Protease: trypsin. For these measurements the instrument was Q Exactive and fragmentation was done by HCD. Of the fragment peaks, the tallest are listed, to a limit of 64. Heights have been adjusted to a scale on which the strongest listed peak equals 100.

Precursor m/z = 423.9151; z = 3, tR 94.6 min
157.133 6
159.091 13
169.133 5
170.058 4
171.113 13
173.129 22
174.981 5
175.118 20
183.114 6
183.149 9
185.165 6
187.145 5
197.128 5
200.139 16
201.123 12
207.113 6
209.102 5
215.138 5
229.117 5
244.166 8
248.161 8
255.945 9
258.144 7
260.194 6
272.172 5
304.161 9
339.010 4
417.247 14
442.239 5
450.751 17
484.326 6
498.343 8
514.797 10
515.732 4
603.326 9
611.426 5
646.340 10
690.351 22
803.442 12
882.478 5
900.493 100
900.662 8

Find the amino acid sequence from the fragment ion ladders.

The precursor is at m/z 423.9151, its charge is 3+, and its neutral mass is 1268.723 Da.

Starting from water plus a proton (19.018), the y series reads from the C-terminus:
y1 175.118: +156.100 = R
y2 304.161: +129.043 = E
y3 417.247: +113.086 = L/I
y4 603.326: +186.079 = W
y5 690.351: +87.025 = S
y6 803.442: +113.091 = L/I
y7 900.493: +97.051 = P
From the last y ion to the intact peptide (MH+): 369.24 = a gap (residues unknown)

These steps get as far as [369.24 Da]PLSWLER, leaving the gaps open. Read L as L or I.

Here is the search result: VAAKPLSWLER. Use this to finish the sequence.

VAAK weighs 369.238, for the gap of 369.24.
The peptide's calculated mass is 1268.724 Da.

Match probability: 99%
What each peak is: 159.091 immonium W, 171.113 b2+, 173.129 internal-LS-CO, 175.118 y1+, 183.114 internal-LS-H2O, 200.139 internal-AK, 201.123 internal-LS, 304.161 y2+, 417.247 y3+, 442.239 y7-NH3++, 450.751 y7++, 514.797 y8++, 603.326 y4+, 690.351 y5+, 803.442 y6+, 882.478 y7-H2O+, 900.493 y7+